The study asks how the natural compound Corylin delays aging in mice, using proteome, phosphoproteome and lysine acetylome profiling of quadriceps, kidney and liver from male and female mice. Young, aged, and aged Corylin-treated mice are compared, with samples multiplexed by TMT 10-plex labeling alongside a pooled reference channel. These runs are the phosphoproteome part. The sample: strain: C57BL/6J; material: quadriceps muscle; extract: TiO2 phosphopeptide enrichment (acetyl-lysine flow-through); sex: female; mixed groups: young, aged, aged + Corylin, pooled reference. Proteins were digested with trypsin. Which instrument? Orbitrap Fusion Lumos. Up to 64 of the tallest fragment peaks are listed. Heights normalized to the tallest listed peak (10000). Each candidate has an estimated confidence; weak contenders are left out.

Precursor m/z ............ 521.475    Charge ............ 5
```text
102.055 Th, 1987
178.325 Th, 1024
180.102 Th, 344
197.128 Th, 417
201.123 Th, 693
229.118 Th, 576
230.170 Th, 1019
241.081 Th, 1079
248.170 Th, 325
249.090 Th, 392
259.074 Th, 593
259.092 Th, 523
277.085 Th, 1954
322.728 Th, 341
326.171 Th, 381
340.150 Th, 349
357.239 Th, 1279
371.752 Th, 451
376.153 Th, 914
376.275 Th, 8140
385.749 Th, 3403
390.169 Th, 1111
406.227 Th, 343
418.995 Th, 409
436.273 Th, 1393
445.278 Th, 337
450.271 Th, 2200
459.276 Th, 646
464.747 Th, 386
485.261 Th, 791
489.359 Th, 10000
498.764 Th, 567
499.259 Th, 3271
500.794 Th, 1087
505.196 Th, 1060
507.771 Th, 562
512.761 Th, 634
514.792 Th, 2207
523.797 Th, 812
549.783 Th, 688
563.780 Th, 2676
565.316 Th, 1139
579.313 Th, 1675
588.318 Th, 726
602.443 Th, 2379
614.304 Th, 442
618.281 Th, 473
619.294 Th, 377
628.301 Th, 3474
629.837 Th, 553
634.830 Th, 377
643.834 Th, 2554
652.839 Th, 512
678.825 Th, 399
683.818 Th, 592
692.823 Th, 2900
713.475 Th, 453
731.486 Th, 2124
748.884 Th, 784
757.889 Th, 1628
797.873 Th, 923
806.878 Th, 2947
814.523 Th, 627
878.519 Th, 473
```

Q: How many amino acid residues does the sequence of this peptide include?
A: 16 residues in total.

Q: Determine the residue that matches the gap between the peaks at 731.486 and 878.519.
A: Between the peaks lies a gap of 147.033, matching methionine (M) with oxidation, for which the residue mass is 147.035.

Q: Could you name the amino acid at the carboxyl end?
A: Lysine, K.

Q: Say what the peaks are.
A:
102.055 → imm E
201.123 → internal ID-CO
229.118 → internal ID
230.170 → intact tag
241.081 → internal EE-H2O
249.090 → internal M[+15.9949]E-CO
259.074 → internal M[+15.9949]E-H2O
259.092 → internal EE
277.085 → internal M[+15.9949]E
322.728 → b2++
357.239 → b3-H3PO4++
376.153 → internal DIM[+15.9949]
376.275 → y1+
385.749 → b4-H3PO4++
390.169 → internal IM[+15.9949]E
406.227 → b3++
450.271 → b5-H3PO4++
489.359 → y2+
499.259 → b5++
505.196 → internal DIM[+15.9949]E
514.792 → b6-H3PO4++
563.780 → b6++
579.313 → b7-H3PO4++
602.443 → y3+
619.294 → b7-H2O++
628.301 → b7++
643.834 → b8-H3PO4++
683.818 → b8-H2O++
692.823 → b8++
713.475 → b3-H3PO4+
731.486 → y4+
757.889 → b10-H3PO4++
797.873 → b10-H2O++
806.878 → b10++
814.523 → y5-CH4SO+
878.519 → y5+

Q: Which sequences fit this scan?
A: [+229.1629]-K[+229.1629]GS[+79.9663]GEEEEIDIM[+15.9949]ELLK[+229.1629]
Certainty: 99%

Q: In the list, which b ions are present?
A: b2, b3, b5, b6, b7, b8 and b10.